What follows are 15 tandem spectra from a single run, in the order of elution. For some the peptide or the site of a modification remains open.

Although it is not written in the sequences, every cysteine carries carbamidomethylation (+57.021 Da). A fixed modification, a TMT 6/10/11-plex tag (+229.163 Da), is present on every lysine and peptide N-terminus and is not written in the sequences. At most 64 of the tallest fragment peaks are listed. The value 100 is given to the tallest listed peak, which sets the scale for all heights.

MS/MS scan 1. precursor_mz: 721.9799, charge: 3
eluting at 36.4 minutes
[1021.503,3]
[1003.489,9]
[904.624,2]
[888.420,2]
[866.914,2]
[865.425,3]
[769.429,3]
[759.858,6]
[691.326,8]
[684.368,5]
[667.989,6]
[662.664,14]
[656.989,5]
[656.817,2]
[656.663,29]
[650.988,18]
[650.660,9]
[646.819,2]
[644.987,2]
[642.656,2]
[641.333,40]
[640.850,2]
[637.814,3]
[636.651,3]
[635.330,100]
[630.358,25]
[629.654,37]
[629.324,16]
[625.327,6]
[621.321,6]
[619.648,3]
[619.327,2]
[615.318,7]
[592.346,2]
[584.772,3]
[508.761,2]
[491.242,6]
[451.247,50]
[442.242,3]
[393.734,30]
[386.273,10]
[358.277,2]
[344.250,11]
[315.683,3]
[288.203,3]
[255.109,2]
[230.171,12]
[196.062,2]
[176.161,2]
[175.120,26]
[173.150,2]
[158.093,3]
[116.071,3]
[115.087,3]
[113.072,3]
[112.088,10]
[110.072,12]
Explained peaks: 175.12 -> y1, 630.36 -> y6, 315.68 -> y6++, 393.73 -> y7++, 451.25 -> y8++, 508.76 -> y9++, 386.27 -> b1, 158.09 -> y1-NH3, 769.43 -> y7-NH3, 442.24 -> y8-H2O++, 358.28 -> a1, 110.07 -> imm H, 112.09 -> imm R-NH3, 230.17 -> whole tag
Possible sequences:
1. RHS[+79.9663]SGS[+79.9663]M[+15.9949]DDRPSISAR, doubtful
2. RHS[+79.9663]S[+79.9663]GSM[+15.9949]DDRPSISAR, doubtful
3. RHSS[+79.9663]GS[+79.9663]M[+15.9949]DDRPSISAR, doubtful
The fragments leave the site open.

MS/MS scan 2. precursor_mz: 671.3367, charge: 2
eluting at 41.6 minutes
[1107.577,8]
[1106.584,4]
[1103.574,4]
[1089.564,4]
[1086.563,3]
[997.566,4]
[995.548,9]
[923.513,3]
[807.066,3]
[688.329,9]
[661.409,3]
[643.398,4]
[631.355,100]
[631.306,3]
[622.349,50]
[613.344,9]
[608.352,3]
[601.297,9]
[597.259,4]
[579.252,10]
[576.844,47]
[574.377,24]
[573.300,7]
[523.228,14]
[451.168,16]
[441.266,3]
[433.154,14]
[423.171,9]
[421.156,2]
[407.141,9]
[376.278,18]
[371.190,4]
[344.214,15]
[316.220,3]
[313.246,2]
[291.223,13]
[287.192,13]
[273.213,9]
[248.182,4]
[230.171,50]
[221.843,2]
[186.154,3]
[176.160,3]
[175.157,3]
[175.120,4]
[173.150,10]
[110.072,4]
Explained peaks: 376.28 -> y1, 574.38 -> y3, 371.19 -> y4++, 287.19 -> b1, 344.21 -> b2, 441.27 -> b3, 601.30 -> b4, 643.40 -> y4-H3PO4, 316.22 -> a2, 573.30 -> a4, 622.35 -> p-H3PO4++, 230.17 -> whole tag
Possible sequences:
1. GGPCS[+79.9663]PTK, fairly confident
2. GGPCSPT[+79.9663]K, doubtful
The fragments leave the site open.

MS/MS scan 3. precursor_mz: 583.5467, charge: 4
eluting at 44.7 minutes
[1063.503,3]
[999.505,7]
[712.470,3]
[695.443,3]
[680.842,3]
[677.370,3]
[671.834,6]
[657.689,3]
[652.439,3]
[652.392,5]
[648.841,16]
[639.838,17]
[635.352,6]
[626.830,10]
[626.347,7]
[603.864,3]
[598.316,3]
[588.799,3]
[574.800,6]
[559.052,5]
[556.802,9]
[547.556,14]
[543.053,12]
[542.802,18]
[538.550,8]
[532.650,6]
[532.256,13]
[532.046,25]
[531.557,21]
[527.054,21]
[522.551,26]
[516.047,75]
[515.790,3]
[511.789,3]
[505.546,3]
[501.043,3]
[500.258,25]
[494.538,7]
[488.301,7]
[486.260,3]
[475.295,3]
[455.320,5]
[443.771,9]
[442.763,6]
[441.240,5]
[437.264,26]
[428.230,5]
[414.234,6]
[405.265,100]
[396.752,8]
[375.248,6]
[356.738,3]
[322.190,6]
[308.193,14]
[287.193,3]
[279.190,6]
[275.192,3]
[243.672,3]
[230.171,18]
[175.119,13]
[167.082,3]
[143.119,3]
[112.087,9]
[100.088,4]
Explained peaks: 175.12 -> y1, 437.26 -> y5++, 322.19 -> b3++, 1063.50 -> b7, 532.26 -> b7++, 588.80 -> b8++, 712.47 -> y4-CH4SO, 405.27 -> y5-CH4SO++, 626.35 -> b3-NH3, 999.51 -> b7-CH4SO, 680.84 -> b10-H3PO4++, 559.05 -> p-H3PO4++++, 112.09 -> imm R-NH3, 230.17 -> whole tag
Possible sequences:
1. RQEM[+15.9949]ESGITT[+79.9663]PPKM[+15.9949]R, leaning
2. RQEM[+15.9949]ESGIT[+79.9663]TPPKM[+15.9949]R, doubtful
The fragments leave the site open.

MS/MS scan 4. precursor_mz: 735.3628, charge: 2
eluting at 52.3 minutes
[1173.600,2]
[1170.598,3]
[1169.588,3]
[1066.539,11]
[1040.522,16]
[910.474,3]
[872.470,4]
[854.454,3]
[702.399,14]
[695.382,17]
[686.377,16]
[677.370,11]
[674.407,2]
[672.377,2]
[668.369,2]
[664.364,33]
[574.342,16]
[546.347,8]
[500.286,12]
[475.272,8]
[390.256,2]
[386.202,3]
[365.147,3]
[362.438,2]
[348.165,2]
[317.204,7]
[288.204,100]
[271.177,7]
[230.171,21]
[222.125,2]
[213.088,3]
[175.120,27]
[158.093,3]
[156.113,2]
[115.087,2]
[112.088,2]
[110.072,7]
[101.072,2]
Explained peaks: 175.12 -> y1, 288.20 -> y2, 500.29 -> y4, 317.20 -> b1, 475.27 -> b3, 574.34 -> b4, 702.40 -> b5, 158.09 -> y1-NH3, 271.18 -> y2-NH3, 386.20 -> y3-NH3, 872.47 -> b7-H3PO4, 390.26 -> a2, 546.35 -> a4, 674.41 -> a5, 686.38 -> p-H3PO4++, 213.09 -> int PD, 101.07 -> imm Q, 112.09 -> imm R-NH3, 230.17 -> whole tag
Possible sequences:
1. STGVQTS[+79.9663]PDLR, fairly confident

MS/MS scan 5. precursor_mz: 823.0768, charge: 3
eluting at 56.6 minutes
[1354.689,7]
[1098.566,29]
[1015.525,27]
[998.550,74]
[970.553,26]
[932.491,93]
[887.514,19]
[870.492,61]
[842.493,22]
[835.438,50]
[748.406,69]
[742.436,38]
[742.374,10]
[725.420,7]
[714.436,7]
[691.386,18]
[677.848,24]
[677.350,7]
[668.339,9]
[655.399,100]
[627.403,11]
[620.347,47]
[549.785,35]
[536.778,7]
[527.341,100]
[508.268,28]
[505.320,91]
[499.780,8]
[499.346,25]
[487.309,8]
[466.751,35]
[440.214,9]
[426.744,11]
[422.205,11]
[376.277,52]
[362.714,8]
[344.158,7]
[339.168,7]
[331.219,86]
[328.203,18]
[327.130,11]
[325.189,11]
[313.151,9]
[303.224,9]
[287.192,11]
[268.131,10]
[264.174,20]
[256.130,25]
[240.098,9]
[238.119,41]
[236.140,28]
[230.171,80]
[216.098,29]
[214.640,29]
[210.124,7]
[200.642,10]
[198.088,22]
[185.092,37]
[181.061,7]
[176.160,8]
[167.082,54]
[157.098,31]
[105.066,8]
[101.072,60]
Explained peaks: 376.28 -> y1, 505.32 -> y2, 620.35 -> y3, 691.39 -> y4, 748.41 -> y5, 835.44 -> y6, 932.49 -> y7, 466.75 -> y7++, 331.22 -> b1, 527.34 -> b3, 655.40 -> b4, 742.44 -> b5, 870.49 -> b6, 998.55 -> b7, 487.31 -> y2-H2O, 1015.53 -> y8-H3PO4, 508.27 -> y8-H3PO4++, 303.22 -> a1, 499.35 -> a3, 627.40 -> a4, 714.44 -> a5, 842.49 -> a6, 970.55 -> a7, 157.10 -> int PS-CO, 167.08 -> int PS-H2O, 185.09 -> int PS, 198.09 -> int QS-H2O, 216.10 -> int QS, 238.12 -> int PSA-H2O, 256.13 -> int PSA, 313.15 -> int QPS, 325.19 -> int PVQ, 344.16 -> int QSQ, 668.34 -> int PVQSQQ, 101.07 -> imm Q, 230.17 -> whole tag
Possible sequences:
1. TPVQSQQPSATT[+79.9663]PSGADEK, fairly confident
2. TPVQSQQPS[+79.9663]ATTPSGADEK, doubtful
The fragments leave the site open.

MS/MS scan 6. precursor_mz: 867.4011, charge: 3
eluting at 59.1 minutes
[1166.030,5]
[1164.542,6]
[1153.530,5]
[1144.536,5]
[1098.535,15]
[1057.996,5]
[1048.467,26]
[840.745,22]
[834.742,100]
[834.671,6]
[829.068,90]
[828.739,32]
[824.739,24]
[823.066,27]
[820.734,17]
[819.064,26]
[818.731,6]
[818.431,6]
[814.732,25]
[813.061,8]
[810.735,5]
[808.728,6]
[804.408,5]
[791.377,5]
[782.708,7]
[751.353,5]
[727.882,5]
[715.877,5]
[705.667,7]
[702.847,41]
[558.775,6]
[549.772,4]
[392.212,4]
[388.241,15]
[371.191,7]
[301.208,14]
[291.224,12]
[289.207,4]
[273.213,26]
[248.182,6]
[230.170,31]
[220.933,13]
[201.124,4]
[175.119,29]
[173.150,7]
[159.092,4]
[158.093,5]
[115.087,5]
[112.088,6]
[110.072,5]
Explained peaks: 175.12 -> y1, 791.38 -> y7, 1048.47 -> y9, 702.85 -> y12++, 301.21 -> b1, 388.24 -> b2, 158.09 -> y1-NH3, 751.35 -> y13-H2O++, 1058.00 -> y19-H3PO4++, 1098.54 -> b9-H3PO4, 549.77 -> b9-H3PO4++, 727.88 -> b12-H3PO4++, 273.21 -> a1, 834.74 -> p-H3PO4+++, 201.12 -> int IS, 112.09 -> imm R-NH3, 159.09 -> imm W, 230.17 -> whole tag
Possible sequences:
1. ASPGSS[+79.9663]REDISRPCQSWAGSR, tentative
2. ASPGS[+79.9663]SREDISRPCQSWAGSR, tentative
The fragments leave the site open.

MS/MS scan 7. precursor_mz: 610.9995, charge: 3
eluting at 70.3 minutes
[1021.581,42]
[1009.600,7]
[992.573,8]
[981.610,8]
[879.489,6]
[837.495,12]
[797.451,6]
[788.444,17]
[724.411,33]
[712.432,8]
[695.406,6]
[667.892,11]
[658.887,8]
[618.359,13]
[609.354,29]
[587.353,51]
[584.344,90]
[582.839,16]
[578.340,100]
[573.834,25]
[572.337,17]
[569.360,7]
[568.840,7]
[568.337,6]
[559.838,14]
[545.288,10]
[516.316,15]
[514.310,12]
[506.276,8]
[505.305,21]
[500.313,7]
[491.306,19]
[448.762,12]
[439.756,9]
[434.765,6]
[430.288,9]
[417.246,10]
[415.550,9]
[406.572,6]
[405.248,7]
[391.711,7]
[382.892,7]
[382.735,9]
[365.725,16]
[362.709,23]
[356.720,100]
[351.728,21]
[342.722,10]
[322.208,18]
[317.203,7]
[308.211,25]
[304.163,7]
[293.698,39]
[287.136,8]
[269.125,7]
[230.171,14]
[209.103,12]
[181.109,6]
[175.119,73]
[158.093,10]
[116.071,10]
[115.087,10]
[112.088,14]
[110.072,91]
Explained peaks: 175.12 -> y1, 304.16 -> y2, 417.25 -> y3, 516.32 -> y4, 587.35 -> y5, 724.41 -> y6, 362.71 -> y6++, 837.50 -> y7, 1021.58 -> y9, 317.20 -> b1, 430.29 -> b2, 293.70 -> b3++, 322.21 -> b4++, 158.09 -> y1-NH3, 287.14 -> y2-NH3, 569.36 -> b3-NH3, 712.43 -> b5-H3PO4, 356.72 -> b5-H3PO4++, 405.25 -> b6-H3PO4++, 448.76 -> b7-H3PO4++, 1009.60 -> b8-H3PO4, 505.31 -> b8-H3PO4++, 545.29 -> b8-H2O++, 573.83 -> b9-H3PO4++, 609.35 -> b10-H3PO4++, 658.89 -> b11-H3PO4++, 578.34 -> p-H3PO4+++, 181.11 -> int HA-CO, 209.10 -> int HA, 506.28 -> int PSLHA, 110.07 -> imm H, 112.09 -> imm R-NH3, 230.17 -> whole tag
Possible sequences:
1. SIRGS[+79.9663]PSLHAVLER, confident

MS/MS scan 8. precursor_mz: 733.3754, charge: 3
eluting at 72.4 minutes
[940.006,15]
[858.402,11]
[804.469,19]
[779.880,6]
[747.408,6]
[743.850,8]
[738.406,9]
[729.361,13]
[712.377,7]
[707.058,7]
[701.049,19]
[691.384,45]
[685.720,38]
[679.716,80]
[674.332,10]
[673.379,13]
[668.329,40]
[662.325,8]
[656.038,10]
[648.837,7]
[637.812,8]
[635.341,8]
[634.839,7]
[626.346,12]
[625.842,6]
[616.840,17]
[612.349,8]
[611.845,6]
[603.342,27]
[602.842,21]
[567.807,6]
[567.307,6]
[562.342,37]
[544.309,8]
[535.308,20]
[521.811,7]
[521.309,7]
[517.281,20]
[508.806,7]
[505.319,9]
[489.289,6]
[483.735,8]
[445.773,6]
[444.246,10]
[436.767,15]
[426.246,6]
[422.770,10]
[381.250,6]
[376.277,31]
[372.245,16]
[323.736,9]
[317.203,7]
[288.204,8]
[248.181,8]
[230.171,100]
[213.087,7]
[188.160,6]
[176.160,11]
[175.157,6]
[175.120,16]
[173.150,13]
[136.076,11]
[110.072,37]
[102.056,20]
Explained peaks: 376.28 -> y1, 505.32 -> y2, 562.34 -> y3, 691.38 -> y4, 804.47 -> y5, 317.20 -> b1, 673.38 -> y4-H2O, 372.25 -> b3-H3PO4++, 436.77 -> b4-H3PO4++, 567.31 -> b6-H3PO4++, 648.84 -> b7-H3PO4++, 102.06 -> imm E, 136.08 -> imm Y, 230.17 -> whole tag, 567.81 -> b6-H3PO4++ isotope
Possible sequences:
1. SKS[+79.9663]EM[+15.9949]NYIEGEK, fairly confident

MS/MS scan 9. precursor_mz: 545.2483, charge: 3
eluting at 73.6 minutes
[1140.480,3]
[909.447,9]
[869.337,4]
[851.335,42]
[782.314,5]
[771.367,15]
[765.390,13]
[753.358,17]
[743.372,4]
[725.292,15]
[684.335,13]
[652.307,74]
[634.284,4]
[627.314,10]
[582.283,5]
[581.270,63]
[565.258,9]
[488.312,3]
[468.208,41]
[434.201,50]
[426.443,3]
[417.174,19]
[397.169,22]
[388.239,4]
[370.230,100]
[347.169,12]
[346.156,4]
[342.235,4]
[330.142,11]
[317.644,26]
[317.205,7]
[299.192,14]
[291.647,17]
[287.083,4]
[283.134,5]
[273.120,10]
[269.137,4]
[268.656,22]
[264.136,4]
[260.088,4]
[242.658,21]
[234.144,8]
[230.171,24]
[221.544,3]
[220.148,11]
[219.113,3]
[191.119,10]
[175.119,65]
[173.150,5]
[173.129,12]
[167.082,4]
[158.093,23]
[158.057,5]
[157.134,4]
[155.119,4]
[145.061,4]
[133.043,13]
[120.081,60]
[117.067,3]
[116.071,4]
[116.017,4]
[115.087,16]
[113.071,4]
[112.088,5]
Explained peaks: 175.12 -> y1, 347.17 -> y3, 434.20 -> y4, 581.27 -> y5, 652.31 -> y6, 765.39 -> y7, 909.45 -> y9, 397.17 -> b1, 468.21 -> b2, 565.26 -> b3, 725.29 -> b4, 782.31 -> b5, 158.09 -> y1-NH3, 273.12 -> y2-NH3, 330.14 -> y3-NH3, 417.17 -> y4-NH3, 370.23 -> b2-H3PO4, 627.31 -> b4-H3PO4, 684.34 -> b5-H3PO4, 771.37 -> b6-H3PO4, 851.34 -> b6-H2O, 117.07 -> int GS-CO, 145.06 -> int GS, 191.12 -> int AF-CO, 219.11 -> int AF, 260.09 -> int SGD, 112.09 -> imm R-NH3, 120.08 -> imm F, 133.04 -> imm C(cam), 230.17 -> whole tag
Possible sequences:
1. S[+79.9663]APCGSLAFSGDR, confident

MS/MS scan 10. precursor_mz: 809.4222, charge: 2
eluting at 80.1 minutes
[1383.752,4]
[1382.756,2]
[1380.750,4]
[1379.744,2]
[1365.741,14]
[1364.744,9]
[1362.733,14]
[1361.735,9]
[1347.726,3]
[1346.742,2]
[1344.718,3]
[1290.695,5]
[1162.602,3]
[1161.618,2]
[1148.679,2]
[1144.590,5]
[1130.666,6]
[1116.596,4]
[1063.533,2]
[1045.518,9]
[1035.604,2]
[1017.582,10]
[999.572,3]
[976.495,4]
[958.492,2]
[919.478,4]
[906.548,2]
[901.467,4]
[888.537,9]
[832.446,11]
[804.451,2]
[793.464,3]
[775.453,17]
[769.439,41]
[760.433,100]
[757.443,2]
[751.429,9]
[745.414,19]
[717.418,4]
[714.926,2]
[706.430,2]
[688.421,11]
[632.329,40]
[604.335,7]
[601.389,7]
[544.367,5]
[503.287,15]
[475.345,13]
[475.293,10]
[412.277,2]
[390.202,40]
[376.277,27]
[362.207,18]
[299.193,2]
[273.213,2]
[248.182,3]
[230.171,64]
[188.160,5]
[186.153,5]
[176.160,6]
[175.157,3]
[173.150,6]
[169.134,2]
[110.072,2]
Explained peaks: 376.28 -> y1, 475.35 -> y2, 390.20 -> b1, 503.29 -> b2, 632.33 -> b3, 745.41 -> b4, 832.45 -> b5, 919.48 -> b6, 976.50 -> b7, 544.37 -> y3-H3PO4, 601.39 -> y4-H3PO4, 688.42 -> y5-H3PO4, 775.45 -> y6-H3PO4, 888.54 -> y7-H3PO4, 1017.58 -> y8-H3PO4, 1130.67 -> y9-H3PO4, 901.47 -> b6-H2O, 958.49 -> b7-H2O, 1045.52 -> b8-H3PO4, 1144.59 -> b9-H3PO4, 362.21 -> a1, 475.29 -> a2, 604.34 -> a3, 717.42 -> a4, 804.45 -> a5, 760.43 -> p-H3PO4++, 230.17 -> whole tag
Possible sequences:
1. CIELSSGS[+79.9663]VK, confident

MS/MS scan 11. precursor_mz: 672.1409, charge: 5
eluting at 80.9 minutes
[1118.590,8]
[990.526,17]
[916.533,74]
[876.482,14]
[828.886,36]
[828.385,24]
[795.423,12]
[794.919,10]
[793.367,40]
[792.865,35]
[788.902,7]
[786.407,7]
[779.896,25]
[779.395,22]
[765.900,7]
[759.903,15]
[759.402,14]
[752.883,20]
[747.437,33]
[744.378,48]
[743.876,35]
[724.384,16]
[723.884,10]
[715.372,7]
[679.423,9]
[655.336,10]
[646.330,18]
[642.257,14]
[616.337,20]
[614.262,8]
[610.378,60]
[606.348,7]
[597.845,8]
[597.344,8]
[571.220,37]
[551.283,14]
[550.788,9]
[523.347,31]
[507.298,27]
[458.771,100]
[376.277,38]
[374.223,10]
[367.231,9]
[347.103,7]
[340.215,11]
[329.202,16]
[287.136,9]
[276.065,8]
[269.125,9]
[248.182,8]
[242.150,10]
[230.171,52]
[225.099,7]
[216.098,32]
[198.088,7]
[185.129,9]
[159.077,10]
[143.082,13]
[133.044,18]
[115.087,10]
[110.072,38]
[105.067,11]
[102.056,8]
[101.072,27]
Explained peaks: 376.28 -> y1, 523.35 -> y2, 610.38 -> y3, 747.44 -> y4, 374.22 -> y4++, 876.48 -> y5, 990.53 -> y6, 1118.59 -> y7, 616.34 -> y8++, 723.88 -> y10++, 759.40 -> y11++, 794.92 -> y12++, 367.23 -> b1, 679.42 -> b4, 340.22 -> b4++, 655.34 -> b10++, 792.87 -> b12++, 828.39 -> b13++, 550.79 -> y7-H2O++, 551.28 -> y7-NH3++, 715.37 -> y10-NH3++, 786.41 -> y12-NH3++, 916.53 -> b7-H3PO4, 458.77 -> b7-H3PO4++, 507.30 -> b8-H3PO4++, 606.35 -> b10-H3PO4++, 646.33 -> b10-H2O++, 743.88 -> b12-H3PO4++, 779.40 -> b13-H3PO4++, 115.09 -> int AA-CO, 143.08 -> int AA, 159.08 -> int AS, 185.13 -> int AL, 198.09 -> int SQ-H2O, 216.10 -> int SQ, 225.10 -> int HS, 242.15 -> int QL, 269.13 -> int ASQ-H2O, 276.07 -> int CD, 287.14 -> int ASQ, 347.10 -> int CDA, 571.22 -> int PPTCD, 642.26 -> int PPTCDA, 101.07 -> imm Q, 102.06 -> imm E, 110.07 -> imm H, 133.04 -> imm C(cam), 230.17 -> whole tag, 724.38 -> y10++ isotope, 744.38 -> b12-H3PO4++ isotope, 759.90 -> y11++ isotope, 779.90 -> b13-H3PO4++ isotope, 793.37 -> b12++ isotope, 795.42 -> y12++ isotope, 828.89 -> b13++ isotope
Possible sequences:
1. HGVRPGT[+79.9663]PPTCDALAASQLQNEHSFK, confident

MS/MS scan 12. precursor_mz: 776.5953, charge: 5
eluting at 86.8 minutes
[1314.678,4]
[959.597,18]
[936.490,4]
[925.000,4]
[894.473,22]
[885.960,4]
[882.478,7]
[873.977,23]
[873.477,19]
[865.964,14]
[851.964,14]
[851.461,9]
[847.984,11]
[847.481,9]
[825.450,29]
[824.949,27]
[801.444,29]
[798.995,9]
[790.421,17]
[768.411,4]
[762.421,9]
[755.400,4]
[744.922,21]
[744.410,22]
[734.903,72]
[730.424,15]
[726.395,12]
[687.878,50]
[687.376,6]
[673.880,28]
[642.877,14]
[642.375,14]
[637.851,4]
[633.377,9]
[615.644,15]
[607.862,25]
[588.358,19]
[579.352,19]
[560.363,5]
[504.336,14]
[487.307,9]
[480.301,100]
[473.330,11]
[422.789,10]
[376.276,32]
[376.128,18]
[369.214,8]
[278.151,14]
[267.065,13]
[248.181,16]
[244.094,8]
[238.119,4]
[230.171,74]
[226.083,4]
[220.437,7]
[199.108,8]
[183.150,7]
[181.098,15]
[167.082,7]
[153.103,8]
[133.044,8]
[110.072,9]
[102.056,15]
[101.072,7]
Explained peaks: 376.28 -> y1, 504.34 -> y2, 633.38 -> y3, 762.42 -> y4, 637.85 -> y8++, 734.90 -> y10++, 487.31 -> b3, 422.79 -> b4++, 959.60 -> b5, 480.30 -> b5++, 579.35 -> b7++, 607.86 -> b8++, 687.88 -> b9++, 801.44 -> b11++, 865.96 -> b12++, 894.47 -> b13++, 744.41 -> y4-H2O, 726.40 -> y10-NH3++, 824.95 -> y12-H3PO4++, 873.48 -> y13-H3PO4++, 885.96 -> b13-NH3++, 181.10 -> int PT-H2O, 199.11 -> int PT, 226.08 -> int NE-H2O, 244.09 -> int NE, 376.13 -> int PPT[+79.9663], 101.07 -> imm Q, 102.06 -> imm E, 133.04 -> imm C(cam), 230.17 -> whole tag, 825.45 -> y12-H3PO4++ isotope, 873.98 -> y13-H3PO4++ isotope
Possible sequences:
1. GSLKDPTGCLNEGM[+15.9949]TPPT[+79.9663]PPRNLEEEQK, fairly confident
2. GSLKDPTGCLNEGM[+15.9949]T[+79.9663]PPTPPRNLEEEQK, doubtful
The fragments leave the site open.

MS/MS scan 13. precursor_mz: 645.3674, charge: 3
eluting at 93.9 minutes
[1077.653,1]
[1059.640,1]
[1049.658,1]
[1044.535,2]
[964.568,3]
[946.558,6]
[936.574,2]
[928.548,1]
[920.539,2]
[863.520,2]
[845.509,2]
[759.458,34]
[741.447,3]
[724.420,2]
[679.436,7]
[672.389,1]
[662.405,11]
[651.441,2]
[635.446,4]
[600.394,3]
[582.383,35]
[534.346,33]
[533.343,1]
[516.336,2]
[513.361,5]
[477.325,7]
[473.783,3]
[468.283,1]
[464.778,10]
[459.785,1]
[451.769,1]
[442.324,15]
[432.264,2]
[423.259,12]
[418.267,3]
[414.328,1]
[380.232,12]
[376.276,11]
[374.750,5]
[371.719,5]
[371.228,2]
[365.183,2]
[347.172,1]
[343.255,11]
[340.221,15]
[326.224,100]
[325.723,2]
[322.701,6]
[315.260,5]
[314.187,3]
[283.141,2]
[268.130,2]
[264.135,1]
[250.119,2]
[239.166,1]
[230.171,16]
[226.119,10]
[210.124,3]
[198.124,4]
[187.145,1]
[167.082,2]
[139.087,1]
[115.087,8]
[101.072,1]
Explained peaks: 376.28 -> y1, 477.33 -> y2, 239.17 -> y2++, 534.35 -> y3, 662.41 -> y4, 759.46 -> y5, 380.23 -> y5++, 343.26 -> b1, 442.32 -> b2, 513.36 -> b3, 516.34 -> y3-H2O, 322.70 -> y4-H2O++, 741.45 -> y5-H2O, 371.23 -> y5-H2O++, 371.72 -> y5-NH3++, 582.38 -> b4-H3PO4, 679.44 -> b5-H3PO4, 863.52 -> b7-H3PO4, 964.57 -> b8-H3PO4, 1044.54 -> b8-H2O, 1077.65 -> b9-H3PO4, 315.26 -> a1, 414.33 -> a2, 198.12 -> int PQ-CO, 226.12 -> int PQ, 283.14 -> int PQG, 101.07 -> imm Q, 230.17 -> whole tag
Possible sequences:
1. IVAS[+79.9663]PPSTLPQGTK, fairly confident
2. IVASPPS[+79.9663]TLPQGTK, doubtful
The fragments leave the site open.

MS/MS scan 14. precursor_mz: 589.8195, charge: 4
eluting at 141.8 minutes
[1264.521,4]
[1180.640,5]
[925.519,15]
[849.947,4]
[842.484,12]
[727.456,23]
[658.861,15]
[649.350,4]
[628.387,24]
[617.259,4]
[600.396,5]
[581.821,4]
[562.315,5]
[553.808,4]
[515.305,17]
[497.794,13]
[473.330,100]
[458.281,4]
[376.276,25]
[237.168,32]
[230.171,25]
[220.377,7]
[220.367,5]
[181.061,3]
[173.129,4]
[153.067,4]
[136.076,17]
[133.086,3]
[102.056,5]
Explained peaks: 376.28 -> y1, 473.33 -> y2, 237.17 -> y2++, 458.28 -> b2, 515.31 -> b3, 628.39 -> b4, 727.46 -> b5, 842.48 -> b6, 925.52 -> b7-H3PO4, 1180.64 -> b10-H3PO4, 600.40 -> a4, 102.06 -> imm E, 136.08 -> imm Y, 230.17 -> whole tag
Possible sequences:
1. LDGLVDT[+79.9663]PTGYIESLPK, fairly confident
2. LDGLVDTPT[+79.9663]GYIESLPK, doubtful
The fragments leave the site open.

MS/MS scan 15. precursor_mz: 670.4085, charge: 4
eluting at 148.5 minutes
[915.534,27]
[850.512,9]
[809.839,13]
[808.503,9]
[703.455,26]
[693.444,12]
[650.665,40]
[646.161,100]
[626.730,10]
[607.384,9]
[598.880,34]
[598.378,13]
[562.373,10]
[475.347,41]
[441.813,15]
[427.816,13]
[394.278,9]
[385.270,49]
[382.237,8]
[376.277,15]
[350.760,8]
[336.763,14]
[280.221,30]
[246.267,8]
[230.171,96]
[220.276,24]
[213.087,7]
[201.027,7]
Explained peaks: 376.28 -> y1, 475.35 -> y2, 703.46 -> y4, 915.53 -> y6, 693.44 -> y8++, 350.76 -> b2++, 385.27 -> b3-H3PO4++, 441.81 -> b4-H3PO4++, 598.38 -> b7-H3PO4++, 230.17 -> whole tag
Possible sequences:
1. KLS[+79.9663]LPTDLKPDLDVK, fairly confident

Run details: The sample analysed here came from Mus musculus. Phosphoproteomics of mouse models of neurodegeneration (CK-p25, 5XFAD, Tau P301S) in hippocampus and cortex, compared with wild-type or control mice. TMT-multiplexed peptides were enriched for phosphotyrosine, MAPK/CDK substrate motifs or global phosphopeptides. The sample: method: TMT labelled, phosphopeptide enrichment, LC-MS/MS. The digesting enzyme was trypsin. The method of fragmentation was HCD.